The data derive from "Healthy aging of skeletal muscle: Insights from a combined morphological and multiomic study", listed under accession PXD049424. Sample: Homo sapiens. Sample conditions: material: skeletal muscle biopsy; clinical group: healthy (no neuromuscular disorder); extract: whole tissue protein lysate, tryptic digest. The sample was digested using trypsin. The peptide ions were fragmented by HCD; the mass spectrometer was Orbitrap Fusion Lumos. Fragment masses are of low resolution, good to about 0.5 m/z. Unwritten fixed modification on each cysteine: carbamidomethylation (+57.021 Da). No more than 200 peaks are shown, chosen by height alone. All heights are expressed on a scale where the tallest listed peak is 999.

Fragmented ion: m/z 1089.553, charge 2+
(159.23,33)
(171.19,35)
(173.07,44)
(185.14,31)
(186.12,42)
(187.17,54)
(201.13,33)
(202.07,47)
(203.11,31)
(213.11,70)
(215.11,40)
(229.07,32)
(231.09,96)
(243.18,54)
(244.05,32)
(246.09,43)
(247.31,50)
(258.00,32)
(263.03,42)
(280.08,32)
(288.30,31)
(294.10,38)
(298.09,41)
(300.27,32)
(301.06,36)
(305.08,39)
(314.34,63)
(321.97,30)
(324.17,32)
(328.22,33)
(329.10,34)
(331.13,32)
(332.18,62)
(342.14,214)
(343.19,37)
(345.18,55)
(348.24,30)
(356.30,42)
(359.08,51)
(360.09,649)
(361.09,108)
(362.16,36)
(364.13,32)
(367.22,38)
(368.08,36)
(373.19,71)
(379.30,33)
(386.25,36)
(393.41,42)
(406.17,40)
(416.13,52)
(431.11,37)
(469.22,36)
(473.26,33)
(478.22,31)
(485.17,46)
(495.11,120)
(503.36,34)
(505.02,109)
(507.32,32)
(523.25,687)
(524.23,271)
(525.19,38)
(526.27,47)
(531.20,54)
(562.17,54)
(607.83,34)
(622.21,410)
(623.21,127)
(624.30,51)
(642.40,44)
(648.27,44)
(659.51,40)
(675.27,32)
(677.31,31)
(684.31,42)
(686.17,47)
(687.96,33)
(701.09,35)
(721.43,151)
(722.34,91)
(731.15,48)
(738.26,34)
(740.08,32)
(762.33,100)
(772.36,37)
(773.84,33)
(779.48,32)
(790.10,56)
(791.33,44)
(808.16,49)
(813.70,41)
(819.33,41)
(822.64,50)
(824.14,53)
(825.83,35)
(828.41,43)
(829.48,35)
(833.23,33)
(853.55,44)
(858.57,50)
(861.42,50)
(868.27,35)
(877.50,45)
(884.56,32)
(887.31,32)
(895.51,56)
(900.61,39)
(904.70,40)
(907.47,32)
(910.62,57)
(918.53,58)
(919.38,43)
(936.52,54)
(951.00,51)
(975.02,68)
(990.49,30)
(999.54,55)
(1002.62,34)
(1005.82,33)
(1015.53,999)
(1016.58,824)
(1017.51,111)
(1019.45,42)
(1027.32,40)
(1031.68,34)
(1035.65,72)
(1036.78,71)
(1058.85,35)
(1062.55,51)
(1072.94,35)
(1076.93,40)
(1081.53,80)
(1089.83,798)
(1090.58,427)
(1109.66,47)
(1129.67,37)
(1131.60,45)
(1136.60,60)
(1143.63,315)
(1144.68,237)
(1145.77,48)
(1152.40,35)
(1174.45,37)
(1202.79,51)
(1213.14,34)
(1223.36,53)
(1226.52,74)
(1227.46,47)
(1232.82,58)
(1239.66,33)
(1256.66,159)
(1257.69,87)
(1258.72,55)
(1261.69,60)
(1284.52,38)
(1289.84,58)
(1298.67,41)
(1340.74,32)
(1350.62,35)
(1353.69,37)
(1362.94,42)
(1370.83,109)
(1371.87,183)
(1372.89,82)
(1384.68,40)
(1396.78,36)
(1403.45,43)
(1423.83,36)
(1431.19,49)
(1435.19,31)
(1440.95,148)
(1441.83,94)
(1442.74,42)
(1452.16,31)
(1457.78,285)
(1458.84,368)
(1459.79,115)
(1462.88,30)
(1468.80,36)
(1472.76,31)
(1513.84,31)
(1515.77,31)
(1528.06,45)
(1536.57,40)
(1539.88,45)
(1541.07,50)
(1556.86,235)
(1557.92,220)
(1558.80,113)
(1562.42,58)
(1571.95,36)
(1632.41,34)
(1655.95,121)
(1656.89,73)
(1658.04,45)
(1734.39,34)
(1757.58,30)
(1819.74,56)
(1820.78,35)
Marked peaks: y4 648.27; y5 +N 762.33; y6 +V 861.42; y7 +G 918.53; y8 +P 1015.53; y9 +K 1143.63; y10 +L 1256.66; y11 +N 1370.83; y12 +S 1457.78; y13 +V 1556.86; y14 +V 1655.95; b2 +(fo)-TT 231.09; b3 +E 360.09; b4 +Y 523.25; b5 +V 622.21; b6 +V 721.43; y10-NH3 1239.66; y11-NH3 1353.69; b2-H2O 213.11; b3-H2O 342.14; a3 332.18; a4 495.11; b3 iso1 361.09; b4 iso1 524.23; b5 iso1 623.21; b6 iso1 722.34; y7 iso1 919.38; y8 iso1 1016.58; y9 iso1 1144.68; y10 iso1 1257.69; y13 iso1 1557.92; y14 iso1 1656.89
Shortlist:
#1 (fo)-TTEYVVSNLKPGVNYYFR - fairly confident, 90%
Mods: formylation on the N-terminus; Chemical formula: C101H148N24O30; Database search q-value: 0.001; Protein match: Titin (TTN, Q8WZ42); Location: 28151-28168; Measured neutral mass: 2177.091 Da; Stretches of unproven order: T1-T2, Y15-R18